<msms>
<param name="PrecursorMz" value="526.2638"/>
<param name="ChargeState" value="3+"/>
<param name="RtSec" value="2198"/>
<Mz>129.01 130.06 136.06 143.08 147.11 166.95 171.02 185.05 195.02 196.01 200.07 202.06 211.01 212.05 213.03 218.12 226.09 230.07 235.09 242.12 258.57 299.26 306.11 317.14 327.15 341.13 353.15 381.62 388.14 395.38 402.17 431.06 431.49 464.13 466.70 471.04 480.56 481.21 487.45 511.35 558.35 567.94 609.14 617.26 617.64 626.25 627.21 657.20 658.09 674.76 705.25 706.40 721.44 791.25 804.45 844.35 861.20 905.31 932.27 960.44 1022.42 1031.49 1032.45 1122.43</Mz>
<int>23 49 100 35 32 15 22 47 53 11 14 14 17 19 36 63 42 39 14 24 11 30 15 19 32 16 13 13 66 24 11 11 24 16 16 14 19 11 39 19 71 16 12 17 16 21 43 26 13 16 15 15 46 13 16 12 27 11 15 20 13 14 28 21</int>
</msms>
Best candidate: DNPQTHYYAVAVAK
Probability correct: 99%
Close rivals: none close
Modified residues: none
Calculated monoisotopic mass: 1575.7682 Da
Matched intensity: 42%
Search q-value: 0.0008
Assigned peaks:
130.06  y1-17
136.06  Y immonium
147.11  y1
202.06  a2
212.05  b2-18
213.03  b2-17
218.12  y2
230.07  b2
299.26  y3-18 or a3
317.14  y3
327.15  b3
388.14  y4
487.45  y5
511.35  y9^2
558.35  y6
721.44  y7

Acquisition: Protease used: trypsin. The spectra were recorded with HCD fragmentation. Fragment m/z values are accurate only to about 0.5.